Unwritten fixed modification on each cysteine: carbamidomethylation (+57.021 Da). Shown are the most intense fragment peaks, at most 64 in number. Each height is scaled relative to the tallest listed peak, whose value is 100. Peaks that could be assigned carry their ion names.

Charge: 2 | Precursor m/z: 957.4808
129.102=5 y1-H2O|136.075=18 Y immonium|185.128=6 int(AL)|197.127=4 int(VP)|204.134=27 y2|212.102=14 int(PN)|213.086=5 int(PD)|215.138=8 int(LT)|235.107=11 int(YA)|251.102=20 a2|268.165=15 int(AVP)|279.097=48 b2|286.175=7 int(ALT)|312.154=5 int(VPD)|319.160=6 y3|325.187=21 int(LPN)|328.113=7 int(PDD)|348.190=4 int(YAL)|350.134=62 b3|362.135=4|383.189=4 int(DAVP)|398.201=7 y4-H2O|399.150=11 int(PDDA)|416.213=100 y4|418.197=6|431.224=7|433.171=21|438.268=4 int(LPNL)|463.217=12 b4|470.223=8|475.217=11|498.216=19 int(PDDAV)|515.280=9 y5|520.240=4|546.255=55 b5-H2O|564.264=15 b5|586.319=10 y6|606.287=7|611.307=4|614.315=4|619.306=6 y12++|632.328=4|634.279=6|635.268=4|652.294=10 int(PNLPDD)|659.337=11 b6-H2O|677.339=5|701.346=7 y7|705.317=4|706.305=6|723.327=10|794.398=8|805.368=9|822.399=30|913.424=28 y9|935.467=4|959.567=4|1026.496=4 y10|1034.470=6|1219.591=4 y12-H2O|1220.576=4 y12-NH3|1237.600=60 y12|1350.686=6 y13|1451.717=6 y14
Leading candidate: DYALTLPNLPDDAVPDGK
ID confidence: 99%
Modifications: none | Formula: C85H132N20O30 | Intensity explained: 80% | Measured neutral mass: 1912.947 Da

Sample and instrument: The sample was digested using trypsin. Acquisition: HCD on Q Exactive.